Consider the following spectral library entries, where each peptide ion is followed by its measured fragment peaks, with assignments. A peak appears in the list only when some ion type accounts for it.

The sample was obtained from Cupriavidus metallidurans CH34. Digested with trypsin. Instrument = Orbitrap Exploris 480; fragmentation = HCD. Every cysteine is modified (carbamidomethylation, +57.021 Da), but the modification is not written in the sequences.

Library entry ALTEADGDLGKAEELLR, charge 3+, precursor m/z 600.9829
• 157.134; 999 "a2"
• 173.092; 74 "int. EA-CO"
• 175.119; 271 "y1"
• 185.128; 388 "b2"
• 186.125; 121 "int. GK"
• 187.069; 75 "int. AD"
• 197.128; 78 "int. LT-H2O"
• 201.088; 127 "int. EA"
• 203.103; 365 "int. TE-CO"
• 213.088; 81 "int. TE-H2O"
• 215.139; 116 "int. LT"
• 229.119; 52 "int. DL"
• 231.097; 412 "int. TE"
• 243.135; 43 "int. EL"
• 268.166; 47 "b3-H2O"
• 286.176; 87 "b3"
• 288.082; 82 "int. DGD"
• 288.202; 54 "y2"
• 359.119; 118 "int. ADGD"
• 401.287; 106 "y3"
• 458.266; 70 "y8^2"
• 514.809; 145 "y9^2"
• 530.329; 140 "y4"
• 658.350; 167 "y12^2"
• 659.370; 236 "y5"
• 693.865; 403 "y13^2"
• 730.410; 506 "y6"
• 749.374; 88 "y14-H2O^2"
• 758.386; 153 "y14^2"
• 808.907; 206 "y15^2"
• 858.501; 162 "y7"
• 915.525; 553 "y8"
• 1028.608; 208 "y9"
• 1200.669; 102 "y11"
• 1386.722; 127 "y13"
ID confidence: 99%